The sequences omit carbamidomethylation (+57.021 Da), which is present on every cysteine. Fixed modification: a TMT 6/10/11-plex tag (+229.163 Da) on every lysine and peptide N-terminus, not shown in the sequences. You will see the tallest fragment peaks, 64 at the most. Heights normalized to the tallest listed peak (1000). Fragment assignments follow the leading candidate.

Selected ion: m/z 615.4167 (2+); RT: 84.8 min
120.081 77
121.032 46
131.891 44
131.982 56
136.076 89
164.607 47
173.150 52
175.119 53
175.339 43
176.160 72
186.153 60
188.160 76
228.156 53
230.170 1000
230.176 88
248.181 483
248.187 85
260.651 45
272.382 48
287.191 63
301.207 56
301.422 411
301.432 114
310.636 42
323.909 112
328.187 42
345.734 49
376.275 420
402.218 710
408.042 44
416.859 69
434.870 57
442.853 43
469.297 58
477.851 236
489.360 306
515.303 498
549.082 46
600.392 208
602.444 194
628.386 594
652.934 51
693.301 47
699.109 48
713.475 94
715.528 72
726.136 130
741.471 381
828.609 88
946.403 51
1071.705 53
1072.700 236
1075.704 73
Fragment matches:
376.28  y1 +K
489.36  y2 +L
602.44  y3 +L
715.53  y4 +L
828.61  y5 +L
287.19  b1 +G
402.22  b2 +D
515.30  b3 +L
628.39  b4 +L
741.47  b5 +L
600.39  a4
713.48  a5
230.17  whole tag
Candidate sequences:
  GDLLLLK	99%
Molecular formula: C52[13C]8H106N10[15N]2O14
Monoisotopic mass: 1228.8161 Da
Explained intensity: 56%
Bonds covered: 6 of 6
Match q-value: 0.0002
Observed mass: 1228.819 Da

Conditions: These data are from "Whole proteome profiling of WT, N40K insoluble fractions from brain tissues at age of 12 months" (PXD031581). The sample material stems from Mus musculus. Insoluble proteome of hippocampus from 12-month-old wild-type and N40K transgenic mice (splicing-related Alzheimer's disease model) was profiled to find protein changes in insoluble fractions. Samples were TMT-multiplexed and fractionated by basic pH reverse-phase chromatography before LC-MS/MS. Sample details: run type: fraction series; material: hippocampus; time: 12 months of age; extract: RIPA-insoluble fraction (8 M urea, 2% SDS); tmt mix: wild type and N40K transgenic; fraction: 25. Peptides were produced with trypsin as the protease. Instrument and fragmentation method: Q Exactive HF, HCD.